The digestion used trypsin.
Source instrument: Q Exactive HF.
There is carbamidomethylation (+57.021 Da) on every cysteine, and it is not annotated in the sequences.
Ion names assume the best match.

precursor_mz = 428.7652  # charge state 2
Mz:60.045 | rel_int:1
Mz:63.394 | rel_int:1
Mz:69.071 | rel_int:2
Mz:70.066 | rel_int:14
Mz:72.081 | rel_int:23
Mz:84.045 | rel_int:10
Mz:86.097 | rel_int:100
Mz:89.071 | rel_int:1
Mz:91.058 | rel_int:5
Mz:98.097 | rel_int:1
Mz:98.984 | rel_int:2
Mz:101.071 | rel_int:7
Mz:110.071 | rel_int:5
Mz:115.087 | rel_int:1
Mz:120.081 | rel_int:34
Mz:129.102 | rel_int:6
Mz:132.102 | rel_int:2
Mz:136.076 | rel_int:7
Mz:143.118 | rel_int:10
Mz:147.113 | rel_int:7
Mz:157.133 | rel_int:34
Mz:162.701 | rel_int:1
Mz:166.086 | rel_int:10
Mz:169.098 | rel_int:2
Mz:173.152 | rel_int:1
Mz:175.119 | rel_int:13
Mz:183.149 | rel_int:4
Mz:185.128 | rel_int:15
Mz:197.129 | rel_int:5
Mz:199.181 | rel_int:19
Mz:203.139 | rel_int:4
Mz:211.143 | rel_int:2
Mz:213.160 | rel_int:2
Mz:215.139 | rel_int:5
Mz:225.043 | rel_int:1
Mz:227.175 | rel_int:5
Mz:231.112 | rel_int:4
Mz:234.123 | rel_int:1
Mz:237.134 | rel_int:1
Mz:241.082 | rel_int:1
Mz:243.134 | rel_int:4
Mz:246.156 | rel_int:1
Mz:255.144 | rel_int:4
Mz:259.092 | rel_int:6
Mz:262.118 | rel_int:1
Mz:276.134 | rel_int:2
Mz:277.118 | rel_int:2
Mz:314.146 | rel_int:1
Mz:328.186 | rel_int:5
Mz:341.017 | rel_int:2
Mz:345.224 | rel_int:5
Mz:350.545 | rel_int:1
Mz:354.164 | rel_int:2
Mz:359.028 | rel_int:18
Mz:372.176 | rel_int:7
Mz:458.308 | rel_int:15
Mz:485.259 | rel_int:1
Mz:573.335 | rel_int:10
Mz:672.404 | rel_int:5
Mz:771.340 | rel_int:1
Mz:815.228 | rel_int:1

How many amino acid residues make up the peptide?
Residue count: 8.

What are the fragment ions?
175.12 y1 +R; 246.16 y2 +A; 345.22 y3 +V; 458.31 y4 +L; 573.34 y5 +D; 672.40 y6 +V; 185.13 b2 +AL; 157.13 a2; 213.16 int(LV); 328.19 int(LVD); 72.08 Imm-V; 86.10 Imm-L/I

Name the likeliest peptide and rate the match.
ALVDLVAR (99%)

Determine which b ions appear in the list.
b2.

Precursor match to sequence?
Referenced to the computed m/z of 428.7662, the error is -2.3 ppm.